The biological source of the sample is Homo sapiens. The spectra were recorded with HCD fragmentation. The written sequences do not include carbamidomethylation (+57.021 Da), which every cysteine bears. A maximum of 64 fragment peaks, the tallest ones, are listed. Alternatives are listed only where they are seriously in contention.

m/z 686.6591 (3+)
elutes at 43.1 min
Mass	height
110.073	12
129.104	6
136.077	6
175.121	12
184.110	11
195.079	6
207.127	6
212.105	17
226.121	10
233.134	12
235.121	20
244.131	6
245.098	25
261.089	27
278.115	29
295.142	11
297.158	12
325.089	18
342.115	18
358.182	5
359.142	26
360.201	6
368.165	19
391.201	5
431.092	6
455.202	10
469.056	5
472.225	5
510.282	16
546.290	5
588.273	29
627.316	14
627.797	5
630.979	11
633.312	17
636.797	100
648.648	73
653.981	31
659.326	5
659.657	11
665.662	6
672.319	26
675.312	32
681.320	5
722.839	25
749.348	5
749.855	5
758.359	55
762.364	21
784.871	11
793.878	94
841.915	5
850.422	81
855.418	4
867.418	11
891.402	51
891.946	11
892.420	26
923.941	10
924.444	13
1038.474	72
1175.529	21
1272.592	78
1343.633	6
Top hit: NPM[Oxidation]LAATAPHFEESWGQR
Probability: 0.99
PTMs: oxidation on M3
Elemental formula: C90H132N26O28S
Theoretical neutral mass: 2056.9425 Da
Share of listed intensity explained: 76%
Bond coverage: 16 of 17
Order taken from the database: G16-Q17
Annotation:
- 636.797: y10²⁺
- 793.878: y14²⁺
- 850.422: y15²⁺
- 1272.592: y10
- 648.648: y17³⁺
- 1038.474: y8
- 758.359: y13²⁺
- 891.402: y7
- 588.273: y9²⁺
- 359.142: b3
- 672.319: y11²⁺
- 722.839: y12²⁺
- 245.098: internal PM[Oxidation]
- 762.364: y6
- 1175.529: y9
- 235.121: internal PH
- 342.115: b3-NH3
- 212.105: b2
- 633.312: y5
- 924.444: y16²⁺ 13C
- 175.121: y1
- 110.073: immonium H
- 784.871: y14-H2O²⁺
- 891.946: y16-CH4SO²⁺
- 184.110: a2
- 295.142: b3-CH4SO
- 455.202: b4-NH3
- 923.941: y16²⁺
- 226.121: internal AAT-H2O
- 207.127: internal PH-CO
- 1343.633: y11
- 360.201: y3
- 244.131: internal AAT
- 195.079: b2-NH3
- 841.915: y15-NH3²⁺
- 749.855: y13-NH3²⁺
- 749.348: y13-H2O²⁺
- 472.225: b4
- 546.290: y4
- 358.182: internal PM[Oxidation]L
- 627.797: y10-H2O²⁺